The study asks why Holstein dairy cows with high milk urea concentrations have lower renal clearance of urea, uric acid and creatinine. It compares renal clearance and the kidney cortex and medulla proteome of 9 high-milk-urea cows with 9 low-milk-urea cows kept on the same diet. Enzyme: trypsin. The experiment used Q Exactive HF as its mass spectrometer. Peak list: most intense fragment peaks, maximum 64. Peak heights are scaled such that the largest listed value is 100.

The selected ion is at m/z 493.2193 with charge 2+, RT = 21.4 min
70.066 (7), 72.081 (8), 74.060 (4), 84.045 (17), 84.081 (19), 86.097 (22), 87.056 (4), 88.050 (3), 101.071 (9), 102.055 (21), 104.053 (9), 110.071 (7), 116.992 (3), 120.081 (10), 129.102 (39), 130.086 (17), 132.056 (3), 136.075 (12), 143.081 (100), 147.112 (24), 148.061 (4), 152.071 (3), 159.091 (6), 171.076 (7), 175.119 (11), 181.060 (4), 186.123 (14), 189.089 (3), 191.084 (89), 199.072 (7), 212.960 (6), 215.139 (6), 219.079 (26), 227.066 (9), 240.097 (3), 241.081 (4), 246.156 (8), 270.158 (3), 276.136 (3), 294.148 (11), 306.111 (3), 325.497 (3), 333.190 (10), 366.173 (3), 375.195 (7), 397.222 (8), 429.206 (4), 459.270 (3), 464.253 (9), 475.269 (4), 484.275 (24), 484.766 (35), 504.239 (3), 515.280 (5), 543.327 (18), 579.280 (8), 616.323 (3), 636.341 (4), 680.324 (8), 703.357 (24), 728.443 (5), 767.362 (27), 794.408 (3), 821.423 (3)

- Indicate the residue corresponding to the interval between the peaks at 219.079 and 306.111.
  With a residue mass of 87.032, serine (S) matches the gap of 87.032.

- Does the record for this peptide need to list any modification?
  Yes, modified as follows: oxidation on M8.

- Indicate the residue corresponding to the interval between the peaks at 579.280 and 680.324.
  Gap: 101.044 | Match: threonine (T) | Residue mass: 101.048

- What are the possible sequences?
  SMSTDGLM[+15.9949]K
Posterior probability: 99%

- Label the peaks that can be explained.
  74.060 is imm T | 84.081 is imm K-NH3 | 86.097 is imm L/I | 104.053 is imm M | 129.102 is y1-H2O | 130.086 is y1-NH3 | 147.112 is y1 | 191.084 is a2 | 219.079 is b2 | 276.136 is y2-H2O | 294.148 is y2 | 306.111 is b3 | 464.253 is y4 | 515.280 is y5-CH4SO | 579.280 is y5 | 680.324 is y6 | 703.357 is y7-CH4SO | 767.362 is y7

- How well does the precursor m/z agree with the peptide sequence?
  Calc. m/z 493.2201, error -1.6 ppm.

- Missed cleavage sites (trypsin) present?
  There are none.

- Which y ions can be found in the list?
  y1, y2, y4, y5, y6 and y7.